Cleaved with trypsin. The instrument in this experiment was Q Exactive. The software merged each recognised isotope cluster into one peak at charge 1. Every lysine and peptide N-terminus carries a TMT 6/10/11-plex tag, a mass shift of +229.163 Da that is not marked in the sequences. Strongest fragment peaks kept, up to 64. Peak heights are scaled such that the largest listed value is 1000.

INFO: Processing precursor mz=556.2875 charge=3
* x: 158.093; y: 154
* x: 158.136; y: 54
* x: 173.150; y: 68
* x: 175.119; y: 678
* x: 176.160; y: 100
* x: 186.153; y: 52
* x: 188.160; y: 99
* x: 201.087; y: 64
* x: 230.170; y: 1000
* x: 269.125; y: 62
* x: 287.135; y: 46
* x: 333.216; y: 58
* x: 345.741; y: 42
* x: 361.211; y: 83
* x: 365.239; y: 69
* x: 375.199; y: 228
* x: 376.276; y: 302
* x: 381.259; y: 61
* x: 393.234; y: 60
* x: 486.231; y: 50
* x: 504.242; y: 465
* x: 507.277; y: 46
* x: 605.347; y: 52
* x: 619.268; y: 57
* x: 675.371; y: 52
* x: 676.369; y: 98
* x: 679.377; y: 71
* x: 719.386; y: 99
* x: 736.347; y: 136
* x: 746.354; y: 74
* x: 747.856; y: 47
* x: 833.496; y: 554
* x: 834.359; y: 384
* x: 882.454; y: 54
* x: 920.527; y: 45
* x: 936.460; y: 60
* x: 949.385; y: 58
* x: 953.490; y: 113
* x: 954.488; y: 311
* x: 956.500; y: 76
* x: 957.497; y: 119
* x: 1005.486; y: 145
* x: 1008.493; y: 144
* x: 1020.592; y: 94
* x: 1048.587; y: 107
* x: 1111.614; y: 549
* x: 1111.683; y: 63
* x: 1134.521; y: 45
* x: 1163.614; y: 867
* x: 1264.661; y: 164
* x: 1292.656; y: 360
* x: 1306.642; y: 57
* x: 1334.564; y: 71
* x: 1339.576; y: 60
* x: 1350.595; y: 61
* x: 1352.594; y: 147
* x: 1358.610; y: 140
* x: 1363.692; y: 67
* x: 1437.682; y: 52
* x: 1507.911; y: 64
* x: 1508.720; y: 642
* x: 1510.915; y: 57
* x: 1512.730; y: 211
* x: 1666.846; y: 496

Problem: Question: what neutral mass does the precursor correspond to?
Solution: It is 1665.841 Da, since (m/z − 1.00728) × 3 gives that value.

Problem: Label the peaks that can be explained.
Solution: 175.119 y1+; 375.199 y3+; 504.242 y4+; 619.268 y5+; 1306.642 y9+; 361.211 b1+; 1048.587 b5+; 1163.614 b6+; 1292.656 b7+; 1363.692 b8+; 158.093 y1-NH3+; 287.135 y2-NH3+; 486.231 y4-H2O+; 333.216 a1+; 1020.592 a5+; 1264.661 a7+; 1666.846 precursor+; 230.170 cleaved tag

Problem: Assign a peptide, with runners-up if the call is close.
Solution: MESNKDEAER, probability 99%